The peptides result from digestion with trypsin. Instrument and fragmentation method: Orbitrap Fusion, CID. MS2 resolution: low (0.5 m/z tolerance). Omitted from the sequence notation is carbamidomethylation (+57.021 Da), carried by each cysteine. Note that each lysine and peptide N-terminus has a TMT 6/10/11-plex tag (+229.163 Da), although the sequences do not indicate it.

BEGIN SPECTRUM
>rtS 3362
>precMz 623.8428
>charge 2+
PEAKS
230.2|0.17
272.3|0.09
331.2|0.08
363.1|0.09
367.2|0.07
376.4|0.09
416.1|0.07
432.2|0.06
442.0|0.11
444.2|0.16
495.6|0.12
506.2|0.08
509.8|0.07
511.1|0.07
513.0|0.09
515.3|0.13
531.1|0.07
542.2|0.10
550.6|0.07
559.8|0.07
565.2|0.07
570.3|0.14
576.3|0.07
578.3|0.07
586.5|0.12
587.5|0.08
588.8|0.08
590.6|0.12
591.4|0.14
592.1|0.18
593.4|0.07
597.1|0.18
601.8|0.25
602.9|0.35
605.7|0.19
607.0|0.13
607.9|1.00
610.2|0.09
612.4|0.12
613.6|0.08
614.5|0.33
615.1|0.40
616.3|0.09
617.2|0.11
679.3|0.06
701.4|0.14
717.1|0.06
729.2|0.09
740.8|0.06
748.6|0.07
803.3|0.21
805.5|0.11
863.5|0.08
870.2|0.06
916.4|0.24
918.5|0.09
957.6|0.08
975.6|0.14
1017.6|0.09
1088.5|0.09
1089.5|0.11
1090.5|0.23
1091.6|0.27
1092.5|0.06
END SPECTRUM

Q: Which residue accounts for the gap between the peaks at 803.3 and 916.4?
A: The gap equals 113.1 and corresponds to leucine or isoleucine (L/I), which has a residue mass of 113.1.

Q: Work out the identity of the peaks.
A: 272.3 -> y2 +PR, 432.2 -> y3 +C, 617.2 -> y5 +AN, 803.3 -> y7 +SV, 916.4 -> y8 +L, 331.2 -> b1 +T, 444.2 -> b2 +L, 701.4 -> b5 +SVA, 975.6 -> b7 +NC, 612.4 -> b4-18, 615.1 -> precursor-18(2+)

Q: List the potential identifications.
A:
#1 TLSVANCPR (secure)

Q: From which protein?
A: Uncharacterized protein (PAPYR_5370, A0ABQ8UJ60), residues 557 to 565.

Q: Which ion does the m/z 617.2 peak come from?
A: What appears at m/z 617.2 is y5, namely the last 5 residues (ANCPR), charge 1+.